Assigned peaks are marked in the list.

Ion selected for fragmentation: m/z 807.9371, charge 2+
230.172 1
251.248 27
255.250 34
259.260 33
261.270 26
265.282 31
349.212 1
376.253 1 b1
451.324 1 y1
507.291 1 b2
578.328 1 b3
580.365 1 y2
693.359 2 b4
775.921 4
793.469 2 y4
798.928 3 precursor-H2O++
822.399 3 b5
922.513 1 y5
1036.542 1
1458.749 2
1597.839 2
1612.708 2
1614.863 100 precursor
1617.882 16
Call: (tmtpro)-AMADEVNEK(tmtpro)
Chance of being right: 90%
Close rivals: none close
Elemental formula: C56[13C]14H117N13[15N]4O23S
Precursor error: +1.0 ppm
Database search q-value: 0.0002
From protein: Caveolin (Cav1, A0A8C2MM44)
Taxon: Cricetulus griseus
Order not shown by the fragments: V6-N7

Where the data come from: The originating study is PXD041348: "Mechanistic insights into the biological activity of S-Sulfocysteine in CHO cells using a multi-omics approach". The origin of the sample is Cricetulus griseus. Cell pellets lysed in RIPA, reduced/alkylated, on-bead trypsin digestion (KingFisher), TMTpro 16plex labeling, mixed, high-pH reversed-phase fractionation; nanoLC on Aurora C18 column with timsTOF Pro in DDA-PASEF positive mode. Sample conditions: run type: fraction series; strain: CHO-K1 GS; material: cells; extract: tryptic peptides, high pH reversed-phase fraction; fraction: fraction 2. The peptides result from digestion with trypsin. Instrument: timsTOF Pro.